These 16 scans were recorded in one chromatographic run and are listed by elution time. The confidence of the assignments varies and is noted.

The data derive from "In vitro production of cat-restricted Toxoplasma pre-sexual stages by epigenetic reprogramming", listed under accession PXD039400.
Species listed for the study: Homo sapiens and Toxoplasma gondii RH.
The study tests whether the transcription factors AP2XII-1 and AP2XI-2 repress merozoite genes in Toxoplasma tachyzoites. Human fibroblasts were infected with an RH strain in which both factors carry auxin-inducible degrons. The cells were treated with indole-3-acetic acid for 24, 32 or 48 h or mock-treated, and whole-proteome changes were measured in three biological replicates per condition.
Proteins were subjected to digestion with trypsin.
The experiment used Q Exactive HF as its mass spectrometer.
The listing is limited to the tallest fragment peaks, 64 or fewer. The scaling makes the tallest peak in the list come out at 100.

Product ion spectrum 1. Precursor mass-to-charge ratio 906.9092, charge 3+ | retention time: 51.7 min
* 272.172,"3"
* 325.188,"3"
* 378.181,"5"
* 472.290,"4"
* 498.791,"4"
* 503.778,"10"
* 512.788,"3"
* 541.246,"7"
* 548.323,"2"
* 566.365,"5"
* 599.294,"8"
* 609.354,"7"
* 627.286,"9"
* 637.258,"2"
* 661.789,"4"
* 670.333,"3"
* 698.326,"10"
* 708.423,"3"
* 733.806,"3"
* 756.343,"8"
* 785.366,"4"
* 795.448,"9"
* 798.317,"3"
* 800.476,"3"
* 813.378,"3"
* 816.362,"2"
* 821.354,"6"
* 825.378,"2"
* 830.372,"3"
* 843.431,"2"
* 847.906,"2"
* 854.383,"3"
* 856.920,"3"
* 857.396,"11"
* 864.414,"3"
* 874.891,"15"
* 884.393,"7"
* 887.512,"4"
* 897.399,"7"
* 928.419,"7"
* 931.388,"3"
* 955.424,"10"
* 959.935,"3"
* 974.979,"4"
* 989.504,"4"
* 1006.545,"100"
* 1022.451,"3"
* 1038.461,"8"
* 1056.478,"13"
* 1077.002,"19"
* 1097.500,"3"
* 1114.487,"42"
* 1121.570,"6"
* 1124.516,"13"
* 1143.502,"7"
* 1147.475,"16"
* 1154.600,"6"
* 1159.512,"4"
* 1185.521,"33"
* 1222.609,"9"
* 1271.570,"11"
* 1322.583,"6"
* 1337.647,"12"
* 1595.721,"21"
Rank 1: no confident match

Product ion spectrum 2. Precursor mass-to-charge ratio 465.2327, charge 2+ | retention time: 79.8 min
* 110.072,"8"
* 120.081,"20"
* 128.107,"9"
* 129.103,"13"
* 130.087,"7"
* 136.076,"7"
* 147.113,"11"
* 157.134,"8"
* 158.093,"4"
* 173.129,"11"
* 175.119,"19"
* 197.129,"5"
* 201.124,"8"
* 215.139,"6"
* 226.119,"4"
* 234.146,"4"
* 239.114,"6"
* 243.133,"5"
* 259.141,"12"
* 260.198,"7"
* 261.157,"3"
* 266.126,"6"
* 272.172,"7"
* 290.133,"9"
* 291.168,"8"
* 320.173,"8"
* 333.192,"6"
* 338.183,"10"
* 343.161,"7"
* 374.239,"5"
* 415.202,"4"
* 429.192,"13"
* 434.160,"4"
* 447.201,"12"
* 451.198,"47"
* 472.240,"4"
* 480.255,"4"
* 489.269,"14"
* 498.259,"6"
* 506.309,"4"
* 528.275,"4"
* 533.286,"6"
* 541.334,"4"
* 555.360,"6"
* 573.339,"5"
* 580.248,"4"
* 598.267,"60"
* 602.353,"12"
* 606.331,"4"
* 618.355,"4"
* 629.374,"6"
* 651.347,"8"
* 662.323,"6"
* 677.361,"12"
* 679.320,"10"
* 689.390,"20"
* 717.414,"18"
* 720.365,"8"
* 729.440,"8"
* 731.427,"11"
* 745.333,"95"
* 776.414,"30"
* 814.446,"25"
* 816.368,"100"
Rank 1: IAFFC(+57.02)GSK
Assignment confidence: 0.99
PTMs: carbamidomethylation on C5
Explained intensity: 45%
What each peak is: imm F at 120.081 | y1-H2O at 129.103 | y1-NH3 at 130.087 | y1 at 147.113 | a2 at 157.134 | y2 at 234.146 | y3 at 291.168 | y4 at 451.198 | y5 at 598.267 | y6 at 745.333 | y7 at 816.368

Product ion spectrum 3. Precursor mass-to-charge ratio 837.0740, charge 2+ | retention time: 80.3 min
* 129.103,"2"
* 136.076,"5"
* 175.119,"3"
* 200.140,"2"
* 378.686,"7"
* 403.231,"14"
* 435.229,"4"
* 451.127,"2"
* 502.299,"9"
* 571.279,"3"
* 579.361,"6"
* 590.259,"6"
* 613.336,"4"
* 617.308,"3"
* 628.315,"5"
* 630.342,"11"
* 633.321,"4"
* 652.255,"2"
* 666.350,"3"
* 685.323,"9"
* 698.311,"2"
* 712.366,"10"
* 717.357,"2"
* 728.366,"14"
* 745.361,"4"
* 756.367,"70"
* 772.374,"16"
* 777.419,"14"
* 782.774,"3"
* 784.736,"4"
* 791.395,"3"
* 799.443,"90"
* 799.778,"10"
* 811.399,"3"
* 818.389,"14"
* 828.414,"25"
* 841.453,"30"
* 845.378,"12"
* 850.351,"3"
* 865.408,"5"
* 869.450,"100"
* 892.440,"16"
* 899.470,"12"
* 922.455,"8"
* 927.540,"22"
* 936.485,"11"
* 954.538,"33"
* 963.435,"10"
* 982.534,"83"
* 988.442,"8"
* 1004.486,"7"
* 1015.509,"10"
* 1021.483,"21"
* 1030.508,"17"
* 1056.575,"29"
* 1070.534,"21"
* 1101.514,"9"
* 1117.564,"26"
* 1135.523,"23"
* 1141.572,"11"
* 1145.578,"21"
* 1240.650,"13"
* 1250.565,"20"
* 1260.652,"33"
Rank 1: not identified

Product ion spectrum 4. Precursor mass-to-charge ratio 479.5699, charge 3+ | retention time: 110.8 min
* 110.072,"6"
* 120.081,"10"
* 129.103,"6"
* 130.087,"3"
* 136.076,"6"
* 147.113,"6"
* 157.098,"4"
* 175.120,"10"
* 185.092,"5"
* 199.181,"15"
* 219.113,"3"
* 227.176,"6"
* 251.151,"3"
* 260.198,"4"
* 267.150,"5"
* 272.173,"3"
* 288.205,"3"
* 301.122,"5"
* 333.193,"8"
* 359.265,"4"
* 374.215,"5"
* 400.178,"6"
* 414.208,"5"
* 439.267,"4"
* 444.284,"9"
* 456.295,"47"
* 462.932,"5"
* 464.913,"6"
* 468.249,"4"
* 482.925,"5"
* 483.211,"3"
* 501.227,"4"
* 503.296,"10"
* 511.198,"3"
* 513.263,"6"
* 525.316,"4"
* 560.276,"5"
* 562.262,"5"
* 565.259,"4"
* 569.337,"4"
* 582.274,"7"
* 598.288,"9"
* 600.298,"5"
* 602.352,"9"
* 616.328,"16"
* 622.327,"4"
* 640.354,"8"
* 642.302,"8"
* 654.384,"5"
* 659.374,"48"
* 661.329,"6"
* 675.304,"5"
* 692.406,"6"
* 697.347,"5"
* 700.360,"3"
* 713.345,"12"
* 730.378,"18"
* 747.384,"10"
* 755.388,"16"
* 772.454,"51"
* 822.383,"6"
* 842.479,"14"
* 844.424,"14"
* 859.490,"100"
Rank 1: not identified

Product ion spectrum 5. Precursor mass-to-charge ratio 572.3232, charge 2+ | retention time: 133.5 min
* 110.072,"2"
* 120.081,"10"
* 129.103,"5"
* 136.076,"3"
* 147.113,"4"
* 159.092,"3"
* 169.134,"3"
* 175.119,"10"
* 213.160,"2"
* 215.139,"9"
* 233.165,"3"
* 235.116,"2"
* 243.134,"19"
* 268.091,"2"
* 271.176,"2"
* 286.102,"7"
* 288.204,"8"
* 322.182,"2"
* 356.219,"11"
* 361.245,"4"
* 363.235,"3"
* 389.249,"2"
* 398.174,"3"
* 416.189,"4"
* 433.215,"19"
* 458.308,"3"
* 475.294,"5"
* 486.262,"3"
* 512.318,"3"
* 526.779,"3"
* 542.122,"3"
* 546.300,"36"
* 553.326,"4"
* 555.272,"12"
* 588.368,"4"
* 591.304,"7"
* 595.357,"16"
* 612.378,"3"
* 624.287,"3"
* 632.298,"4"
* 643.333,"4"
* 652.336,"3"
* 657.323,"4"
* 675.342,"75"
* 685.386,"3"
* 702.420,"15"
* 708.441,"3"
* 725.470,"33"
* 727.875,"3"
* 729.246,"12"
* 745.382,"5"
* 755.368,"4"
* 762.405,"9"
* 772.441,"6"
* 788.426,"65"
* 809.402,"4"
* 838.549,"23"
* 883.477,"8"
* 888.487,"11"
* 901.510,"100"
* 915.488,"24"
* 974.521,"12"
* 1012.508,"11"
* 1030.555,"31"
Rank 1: LELLELGSNR
Assignment confidence: 0.99
PTMs: none
Explained intensity: 53%
What each peak is: y1 at 175.119 | a2 at 215.139 | b2 at 243.134 | b3 at 356.219 | y4-NH3 at 416.189 | y4 at 433.215 | y5 at 546.300 | y6 at 675.342 | y7 at 788.426 | y8 at 901.510 | y9 at 1030.555

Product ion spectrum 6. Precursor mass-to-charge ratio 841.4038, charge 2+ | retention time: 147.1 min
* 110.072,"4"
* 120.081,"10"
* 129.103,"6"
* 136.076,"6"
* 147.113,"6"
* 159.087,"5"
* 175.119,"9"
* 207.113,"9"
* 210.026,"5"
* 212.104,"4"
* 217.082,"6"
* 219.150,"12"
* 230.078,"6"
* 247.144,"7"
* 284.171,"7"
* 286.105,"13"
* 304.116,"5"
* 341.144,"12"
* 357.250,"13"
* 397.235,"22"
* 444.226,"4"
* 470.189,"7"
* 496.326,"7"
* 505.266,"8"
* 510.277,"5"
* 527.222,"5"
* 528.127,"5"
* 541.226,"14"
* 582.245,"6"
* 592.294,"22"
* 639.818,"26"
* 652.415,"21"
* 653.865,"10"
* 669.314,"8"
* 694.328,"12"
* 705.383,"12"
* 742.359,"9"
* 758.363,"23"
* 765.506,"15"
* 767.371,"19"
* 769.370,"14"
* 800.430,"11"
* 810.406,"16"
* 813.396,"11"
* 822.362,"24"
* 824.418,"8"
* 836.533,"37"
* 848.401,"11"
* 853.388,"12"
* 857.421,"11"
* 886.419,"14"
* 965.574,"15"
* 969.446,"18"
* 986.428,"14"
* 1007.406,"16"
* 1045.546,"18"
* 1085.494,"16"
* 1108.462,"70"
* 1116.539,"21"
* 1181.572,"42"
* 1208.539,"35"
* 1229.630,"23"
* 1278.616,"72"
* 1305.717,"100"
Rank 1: none found

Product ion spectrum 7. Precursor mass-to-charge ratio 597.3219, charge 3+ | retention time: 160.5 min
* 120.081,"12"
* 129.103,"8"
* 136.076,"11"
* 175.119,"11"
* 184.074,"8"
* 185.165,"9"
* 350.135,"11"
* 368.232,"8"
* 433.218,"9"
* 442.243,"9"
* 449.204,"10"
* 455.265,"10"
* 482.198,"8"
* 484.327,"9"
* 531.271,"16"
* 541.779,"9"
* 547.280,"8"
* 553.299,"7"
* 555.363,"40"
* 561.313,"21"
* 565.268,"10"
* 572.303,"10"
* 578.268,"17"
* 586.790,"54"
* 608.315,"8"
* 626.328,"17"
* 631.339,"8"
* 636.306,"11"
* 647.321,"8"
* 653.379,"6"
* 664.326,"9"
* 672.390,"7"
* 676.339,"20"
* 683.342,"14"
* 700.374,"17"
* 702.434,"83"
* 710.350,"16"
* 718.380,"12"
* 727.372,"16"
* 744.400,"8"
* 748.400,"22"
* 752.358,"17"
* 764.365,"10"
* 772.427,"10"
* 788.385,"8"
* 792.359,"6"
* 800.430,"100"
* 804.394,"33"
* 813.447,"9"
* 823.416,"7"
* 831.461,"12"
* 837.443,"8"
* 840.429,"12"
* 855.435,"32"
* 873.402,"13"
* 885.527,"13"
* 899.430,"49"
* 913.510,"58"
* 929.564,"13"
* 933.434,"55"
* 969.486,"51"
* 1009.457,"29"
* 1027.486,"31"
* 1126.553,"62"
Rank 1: RVAGSVTELIQAAEAM(+15.99)K
Assignment confidence: 0.65
What each peak is: b2-NH3 2+ at 120.081 | y1-H2O at 129.103 | y5 at 565.268 | y6-CH4SO at 572.303 | y6 at 636.306 | b7-H2O at 653.379 | y7 at 764.365 | b8 at 800.430 | y8-CH4SO at 813.447 | b9 at 913.510

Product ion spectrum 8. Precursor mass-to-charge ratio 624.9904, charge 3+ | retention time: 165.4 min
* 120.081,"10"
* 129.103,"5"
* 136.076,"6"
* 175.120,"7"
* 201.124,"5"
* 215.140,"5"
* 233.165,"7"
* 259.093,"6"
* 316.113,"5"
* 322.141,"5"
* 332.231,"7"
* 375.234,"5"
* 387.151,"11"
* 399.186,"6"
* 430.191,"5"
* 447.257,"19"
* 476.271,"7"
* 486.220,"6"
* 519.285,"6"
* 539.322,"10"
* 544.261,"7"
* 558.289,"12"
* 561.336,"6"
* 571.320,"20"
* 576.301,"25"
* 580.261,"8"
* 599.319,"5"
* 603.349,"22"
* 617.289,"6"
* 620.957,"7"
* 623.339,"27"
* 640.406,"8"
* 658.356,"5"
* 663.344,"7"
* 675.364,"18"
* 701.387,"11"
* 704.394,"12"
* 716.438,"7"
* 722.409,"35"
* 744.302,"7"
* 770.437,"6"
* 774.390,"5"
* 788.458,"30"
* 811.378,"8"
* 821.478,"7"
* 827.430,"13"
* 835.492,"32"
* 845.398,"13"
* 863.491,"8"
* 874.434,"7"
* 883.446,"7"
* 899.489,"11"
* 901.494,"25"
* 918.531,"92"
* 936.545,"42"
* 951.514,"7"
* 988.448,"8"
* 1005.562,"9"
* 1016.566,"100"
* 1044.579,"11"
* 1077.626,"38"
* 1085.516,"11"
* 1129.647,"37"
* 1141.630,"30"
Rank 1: unassigned

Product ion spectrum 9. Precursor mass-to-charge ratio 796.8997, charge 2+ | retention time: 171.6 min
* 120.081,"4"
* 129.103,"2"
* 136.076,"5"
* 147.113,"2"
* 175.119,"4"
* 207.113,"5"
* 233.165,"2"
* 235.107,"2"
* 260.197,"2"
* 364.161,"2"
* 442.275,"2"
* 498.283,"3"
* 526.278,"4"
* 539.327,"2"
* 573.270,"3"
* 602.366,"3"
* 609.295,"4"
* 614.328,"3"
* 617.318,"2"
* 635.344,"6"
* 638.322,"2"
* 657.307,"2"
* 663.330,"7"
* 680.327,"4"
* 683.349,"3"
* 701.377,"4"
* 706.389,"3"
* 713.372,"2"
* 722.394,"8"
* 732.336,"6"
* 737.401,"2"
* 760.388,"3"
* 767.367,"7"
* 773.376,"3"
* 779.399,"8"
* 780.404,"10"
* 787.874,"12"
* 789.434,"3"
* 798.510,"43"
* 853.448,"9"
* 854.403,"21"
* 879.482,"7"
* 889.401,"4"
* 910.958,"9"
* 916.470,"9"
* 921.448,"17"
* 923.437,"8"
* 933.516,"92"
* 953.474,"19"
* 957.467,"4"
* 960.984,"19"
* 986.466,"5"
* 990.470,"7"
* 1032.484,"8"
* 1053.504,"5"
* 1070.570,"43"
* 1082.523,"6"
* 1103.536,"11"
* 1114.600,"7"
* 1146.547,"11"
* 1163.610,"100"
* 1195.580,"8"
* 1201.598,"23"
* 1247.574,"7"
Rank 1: GDGSLPLVSSFEGATR
Assignment confidence: 0.60
What each peak is: imm F at 120.081 | y1 at 175.119 | y6 at 680.327 | y7 at 767.367 | y8 at 854.403 | y9 at 953.474 | y11 at 1163.610

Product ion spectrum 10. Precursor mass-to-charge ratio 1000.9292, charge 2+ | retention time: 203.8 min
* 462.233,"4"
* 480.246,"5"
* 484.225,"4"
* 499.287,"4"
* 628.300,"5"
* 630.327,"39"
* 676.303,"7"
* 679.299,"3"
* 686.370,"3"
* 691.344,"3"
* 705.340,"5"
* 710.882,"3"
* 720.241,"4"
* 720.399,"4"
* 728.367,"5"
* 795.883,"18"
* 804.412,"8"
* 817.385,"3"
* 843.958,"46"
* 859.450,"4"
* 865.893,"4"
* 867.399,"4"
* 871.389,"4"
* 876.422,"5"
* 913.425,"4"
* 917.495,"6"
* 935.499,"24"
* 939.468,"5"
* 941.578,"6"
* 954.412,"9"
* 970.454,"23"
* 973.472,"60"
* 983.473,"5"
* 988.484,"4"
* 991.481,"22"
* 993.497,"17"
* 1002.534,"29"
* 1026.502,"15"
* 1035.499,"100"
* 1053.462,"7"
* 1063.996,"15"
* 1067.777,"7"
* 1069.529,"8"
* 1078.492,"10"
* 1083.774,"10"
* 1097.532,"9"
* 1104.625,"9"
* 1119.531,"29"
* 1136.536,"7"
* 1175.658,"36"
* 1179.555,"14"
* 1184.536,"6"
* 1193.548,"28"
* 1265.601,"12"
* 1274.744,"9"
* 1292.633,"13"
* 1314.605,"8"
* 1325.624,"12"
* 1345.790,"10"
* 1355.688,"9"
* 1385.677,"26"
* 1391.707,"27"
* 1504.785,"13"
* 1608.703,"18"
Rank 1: not identified

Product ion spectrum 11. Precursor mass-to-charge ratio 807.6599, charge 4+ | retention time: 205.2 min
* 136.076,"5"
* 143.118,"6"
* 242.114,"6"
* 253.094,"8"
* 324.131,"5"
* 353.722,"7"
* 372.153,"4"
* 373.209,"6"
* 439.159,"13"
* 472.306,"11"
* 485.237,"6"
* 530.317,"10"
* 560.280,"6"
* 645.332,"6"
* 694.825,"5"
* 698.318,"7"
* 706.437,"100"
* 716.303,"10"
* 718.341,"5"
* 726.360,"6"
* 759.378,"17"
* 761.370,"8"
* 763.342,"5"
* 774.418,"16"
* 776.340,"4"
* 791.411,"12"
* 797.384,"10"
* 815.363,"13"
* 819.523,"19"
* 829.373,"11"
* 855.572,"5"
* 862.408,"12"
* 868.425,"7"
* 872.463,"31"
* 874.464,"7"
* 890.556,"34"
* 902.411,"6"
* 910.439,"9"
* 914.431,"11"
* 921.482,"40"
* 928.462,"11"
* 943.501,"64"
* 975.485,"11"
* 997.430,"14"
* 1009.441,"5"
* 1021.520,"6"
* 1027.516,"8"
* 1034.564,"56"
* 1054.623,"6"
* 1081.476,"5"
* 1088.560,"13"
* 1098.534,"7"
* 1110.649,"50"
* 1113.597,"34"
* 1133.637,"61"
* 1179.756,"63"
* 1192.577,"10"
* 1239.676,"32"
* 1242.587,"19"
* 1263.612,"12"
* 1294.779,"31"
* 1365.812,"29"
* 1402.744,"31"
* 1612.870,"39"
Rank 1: unknown

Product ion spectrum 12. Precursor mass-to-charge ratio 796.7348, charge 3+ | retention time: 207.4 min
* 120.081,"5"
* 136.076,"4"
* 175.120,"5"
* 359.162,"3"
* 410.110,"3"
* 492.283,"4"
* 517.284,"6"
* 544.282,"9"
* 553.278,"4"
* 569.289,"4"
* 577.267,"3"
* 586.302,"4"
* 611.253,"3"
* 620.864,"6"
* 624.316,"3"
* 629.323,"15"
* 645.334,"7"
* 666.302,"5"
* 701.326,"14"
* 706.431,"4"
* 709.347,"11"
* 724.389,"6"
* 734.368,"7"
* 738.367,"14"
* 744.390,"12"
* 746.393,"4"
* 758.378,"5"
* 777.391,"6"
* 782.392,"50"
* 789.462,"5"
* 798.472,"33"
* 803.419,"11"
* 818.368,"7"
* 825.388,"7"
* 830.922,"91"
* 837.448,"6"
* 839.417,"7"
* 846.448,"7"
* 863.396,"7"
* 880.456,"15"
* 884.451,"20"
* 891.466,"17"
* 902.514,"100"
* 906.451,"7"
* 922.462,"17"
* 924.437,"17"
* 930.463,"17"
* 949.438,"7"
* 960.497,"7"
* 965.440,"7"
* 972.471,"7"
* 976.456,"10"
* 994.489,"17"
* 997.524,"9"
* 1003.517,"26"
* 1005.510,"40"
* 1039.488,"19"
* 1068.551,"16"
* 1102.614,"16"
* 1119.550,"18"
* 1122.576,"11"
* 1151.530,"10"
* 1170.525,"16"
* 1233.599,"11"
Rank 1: unknown

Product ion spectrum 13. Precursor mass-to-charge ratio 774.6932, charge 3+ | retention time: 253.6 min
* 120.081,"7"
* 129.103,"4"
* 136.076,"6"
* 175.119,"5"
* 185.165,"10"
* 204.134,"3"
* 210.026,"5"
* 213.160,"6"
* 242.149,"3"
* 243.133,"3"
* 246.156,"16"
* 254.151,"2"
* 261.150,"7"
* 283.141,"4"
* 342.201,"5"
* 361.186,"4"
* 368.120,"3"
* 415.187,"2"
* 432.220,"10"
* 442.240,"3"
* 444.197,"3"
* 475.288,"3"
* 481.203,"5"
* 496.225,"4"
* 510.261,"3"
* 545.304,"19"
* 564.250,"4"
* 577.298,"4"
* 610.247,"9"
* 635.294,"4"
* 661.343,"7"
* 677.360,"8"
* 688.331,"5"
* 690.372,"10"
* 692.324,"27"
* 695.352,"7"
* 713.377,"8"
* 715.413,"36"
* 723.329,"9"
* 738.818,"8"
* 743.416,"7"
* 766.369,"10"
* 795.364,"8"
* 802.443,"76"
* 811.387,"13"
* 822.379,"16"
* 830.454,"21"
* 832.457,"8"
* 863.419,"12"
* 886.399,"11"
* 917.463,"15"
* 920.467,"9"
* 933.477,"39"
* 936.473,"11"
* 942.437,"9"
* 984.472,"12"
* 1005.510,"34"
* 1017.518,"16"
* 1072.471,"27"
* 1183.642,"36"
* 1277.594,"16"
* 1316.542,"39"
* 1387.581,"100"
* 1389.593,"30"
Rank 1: unidentified

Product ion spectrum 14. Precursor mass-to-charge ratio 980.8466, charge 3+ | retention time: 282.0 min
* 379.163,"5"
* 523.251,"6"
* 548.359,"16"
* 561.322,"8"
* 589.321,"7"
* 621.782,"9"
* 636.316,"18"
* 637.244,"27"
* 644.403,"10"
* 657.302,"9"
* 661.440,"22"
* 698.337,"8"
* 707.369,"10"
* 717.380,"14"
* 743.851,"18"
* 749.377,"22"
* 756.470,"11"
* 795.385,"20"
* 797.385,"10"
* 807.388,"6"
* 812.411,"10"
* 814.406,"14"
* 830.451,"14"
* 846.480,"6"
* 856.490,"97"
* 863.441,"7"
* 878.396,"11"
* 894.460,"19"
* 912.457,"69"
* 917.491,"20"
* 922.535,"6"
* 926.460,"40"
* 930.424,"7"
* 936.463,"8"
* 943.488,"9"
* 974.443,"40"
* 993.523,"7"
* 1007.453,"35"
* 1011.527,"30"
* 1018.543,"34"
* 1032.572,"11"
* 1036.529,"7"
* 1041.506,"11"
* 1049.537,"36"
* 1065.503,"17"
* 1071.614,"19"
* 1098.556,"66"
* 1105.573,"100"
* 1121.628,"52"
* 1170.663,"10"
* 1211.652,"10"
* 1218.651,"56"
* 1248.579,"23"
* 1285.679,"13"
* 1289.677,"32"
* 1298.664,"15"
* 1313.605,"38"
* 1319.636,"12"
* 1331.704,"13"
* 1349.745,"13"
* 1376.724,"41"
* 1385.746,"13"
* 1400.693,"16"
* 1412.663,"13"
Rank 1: no reliable match
Some peaks fit a peptide that may have been co-isolated: LHLALLSSSQALDSQSALSTSLQELAEK [z=3] - b5 at 548.359 | y5 at 589.321 | b6 at 661.440 | y6 at 717.380 | y8 at 917.491 | b9 at 922.535 | y9 at 1018.543 | y10 at 1105.573 | b11 at 1121.628 | y11 at 1218.651 | b13 at 1349.745 | y13 at 1376.724

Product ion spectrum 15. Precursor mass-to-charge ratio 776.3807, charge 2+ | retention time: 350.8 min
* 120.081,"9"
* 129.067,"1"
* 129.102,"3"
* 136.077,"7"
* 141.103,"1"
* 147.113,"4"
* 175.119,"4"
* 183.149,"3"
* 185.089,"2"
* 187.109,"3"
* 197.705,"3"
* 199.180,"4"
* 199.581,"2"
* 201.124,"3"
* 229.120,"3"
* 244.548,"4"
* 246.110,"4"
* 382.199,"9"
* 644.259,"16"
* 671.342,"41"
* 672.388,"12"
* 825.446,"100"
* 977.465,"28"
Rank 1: unassigned

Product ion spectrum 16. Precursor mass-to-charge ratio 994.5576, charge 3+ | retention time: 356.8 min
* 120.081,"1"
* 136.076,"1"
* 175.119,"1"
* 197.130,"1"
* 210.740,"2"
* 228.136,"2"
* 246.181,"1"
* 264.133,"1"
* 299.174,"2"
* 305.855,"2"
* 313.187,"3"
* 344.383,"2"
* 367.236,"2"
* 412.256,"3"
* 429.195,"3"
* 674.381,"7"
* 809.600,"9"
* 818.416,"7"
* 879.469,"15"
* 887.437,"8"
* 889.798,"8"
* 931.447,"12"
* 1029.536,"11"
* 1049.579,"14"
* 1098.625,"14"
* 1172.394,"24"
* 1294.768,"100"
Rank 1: LAQVYVQLGM(+15.99)LQQAQPVLQQLLQEVK
Assignment confidence: 0.60
What each peak is: imm Y at 136.076 | internal PV at 197.130 | internal QV at 228.136 | y2 at 246.181 | b3 at 313.187 | b4 at 412.256 | b6 at 674.381 | y11 at 1294.768